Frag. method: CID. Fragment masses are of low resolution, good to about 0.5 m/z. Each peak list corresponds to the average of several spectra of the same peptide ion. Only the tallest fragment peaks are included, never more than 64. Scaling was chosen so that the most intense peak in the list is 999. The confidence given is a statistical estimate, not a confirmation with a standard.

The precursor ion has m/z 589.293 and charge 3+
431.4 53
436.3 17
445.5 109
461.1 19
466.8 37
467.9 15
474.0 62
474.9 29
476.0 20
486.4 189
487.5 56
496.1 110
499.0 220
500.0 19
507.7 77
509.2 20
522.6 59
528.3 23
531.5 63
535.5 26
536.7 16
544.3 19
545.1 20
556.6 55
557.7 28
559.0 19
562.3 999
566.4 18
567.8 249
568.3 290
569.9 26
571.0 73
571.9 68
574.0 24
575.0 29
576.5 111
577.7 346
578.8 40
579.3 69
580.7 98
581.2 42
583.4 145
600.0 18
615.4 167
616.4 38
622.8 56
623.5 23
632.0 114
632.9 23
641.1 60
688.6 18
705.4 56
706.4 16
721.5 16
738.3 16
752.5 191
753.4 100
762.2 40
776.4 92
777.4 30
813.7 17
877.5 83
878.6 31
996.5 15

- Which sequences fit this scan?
  ITRDEHHTALSNM[Oxidation]PK
Estimated confidence: 99%

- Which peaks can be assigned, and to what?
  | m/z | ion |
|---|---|
| 499.0 | y9-H2O++ |
| 752.5 | b6 |
| 486.4 | b4 |
| 615.4 | b5 |
| 583.4 | parent-H2O+++ |
| 576.5 | y10++ |
| 496.1 | b8++ |
| 445.5 | b7++ |
| 753.4 | b6 13C |
| 776.4 | y7 or y13++ |
| 877.5 | y8 |
| 531.5 | b9++ |
| 641.1 | y11++ |
| 487.5 | b4 13C |
| 705.4 | y6 |
| 616.4 | b5 13C |
| 878.6 | y8 13C |
| 706.4 | y6 13C |